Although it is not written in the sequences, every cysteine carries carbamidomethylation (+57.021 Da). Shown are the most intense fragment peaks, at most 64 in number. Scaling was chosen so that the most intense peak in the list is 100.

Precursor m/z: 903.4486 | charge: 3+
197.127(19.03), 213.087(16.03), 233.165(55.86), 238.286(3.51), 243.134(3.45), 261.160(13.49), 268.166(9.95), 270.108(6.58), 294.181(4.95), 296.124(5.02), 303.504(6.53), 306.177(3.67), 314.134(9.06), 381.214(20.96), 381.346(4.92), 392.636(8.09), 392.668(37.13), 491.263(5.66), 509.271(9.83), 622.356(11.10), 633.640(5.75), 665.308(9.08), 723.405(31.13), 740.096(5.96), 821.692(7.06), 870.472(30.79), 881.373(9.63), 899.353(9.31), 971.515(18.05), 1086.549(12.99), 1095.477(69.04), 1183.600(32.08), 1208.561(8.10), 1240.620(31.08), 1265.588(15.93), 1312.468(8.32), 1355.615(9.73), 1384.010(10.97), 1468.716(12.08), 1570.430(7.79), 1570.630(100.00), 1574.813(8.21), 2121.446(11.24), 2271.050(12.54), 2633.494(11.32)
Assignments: 197.127 [int PV]; 213.087 [int PD]; 233.165 [a(2)]; 261.160 [b(2)]; 268.166 [int PVA]; 270.108 [int GPD]; 294.181 [y(2)]; 296.124 [int PDT-H2O]; 314.134 [int PDT]; 381.214 [y(3)]; 491.263 [y(4)-H2O]; 509.271 [y(4)]; 622.356 [y(5)]; 665.308 [int PVAMEH]; 723.405 [y(6)]; 870.472 [y(7)]; 971.515 [y(8)]; 1086.549 [y(9)]; 1183.600 [y(10)]; 1468.716 [b(13)]
Match: FLPVAMEHTDVDLGPDTFTLQSFK, 99%
Calculated mass: 2707.3204 Da; Organism: Schistosoma mansoni; Measured neutral mass: 2707.324 Da; Stretches of unproven order: F1-L2, P3-L13, F23-K24

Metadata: Organism(s): Schistosoma mansoni. Sample details: material: esophageal fragment; time: adult, 45 days after mouse infection. Enzyme used for proteolysis: trypsin.